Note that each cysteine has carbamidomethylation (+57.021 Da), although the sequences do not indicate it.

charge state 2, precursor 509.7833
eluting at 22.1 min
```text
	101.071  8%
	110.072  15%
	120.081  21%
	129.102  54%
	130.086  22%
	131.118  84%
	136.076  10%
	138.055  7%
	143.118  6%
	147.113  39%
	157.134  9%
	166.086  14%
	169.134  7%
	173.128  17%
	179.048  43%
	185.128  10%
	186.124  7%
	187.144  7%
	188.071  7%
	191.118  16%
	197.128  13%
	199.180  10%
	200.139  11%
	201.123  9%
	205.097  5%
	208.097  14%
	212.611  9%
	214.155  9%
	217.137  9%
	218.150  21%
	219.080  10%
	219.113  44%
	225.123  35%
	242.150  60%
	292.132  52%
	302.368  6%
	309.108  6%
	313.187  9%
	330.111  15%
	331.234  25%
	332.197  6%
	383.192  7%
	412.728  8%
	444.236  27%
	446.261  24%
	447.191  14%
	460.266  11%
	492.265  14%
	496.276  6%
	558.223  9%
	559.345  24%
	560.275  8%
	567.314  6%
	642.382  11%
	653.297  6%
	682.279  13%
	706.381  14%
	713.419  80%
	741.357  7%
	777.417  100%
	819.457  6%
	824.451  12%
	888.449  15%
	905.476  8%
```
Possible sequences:
1) LQAM[Oxidation]IDLAK, probability 99%
Mods: oxidation on M4 | Formula: C44H79N11O14S | Intensity explained: 51% | Bond coverage: 8 of 8 | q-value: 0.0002 | Residues the ladder does not order: none
Ion assignments: [(101.071, "Q immonium"), (129.102, "y1-18"), (130.086, "y1-17"), (147.113, "y1"), (200.139, "y2-18"), (201.123, "y2-17"), (214.155, "a2"), (218.150, "y2"), (225.123, "b2-17"), (242.150, "b2"), (313.187, "b3"), (331.234, "y3"), (444.236, "y8-18^2+"), (446.261, "y4"), (447.191, "internal AM[Oxidation]ID"), (559.345, "y5"), (642.382, "y6-64"), (706.381, "y6"), (713.419, "y7-64"), (777.417, "y7"), (888.449, "y8-17"), (905.476, "y8")]

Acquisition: Organism: Legionella pneumophila. Proteins were subjected to digestion with trypsin. Acquisition details: instrument Q Exactive, fragmentation HCD.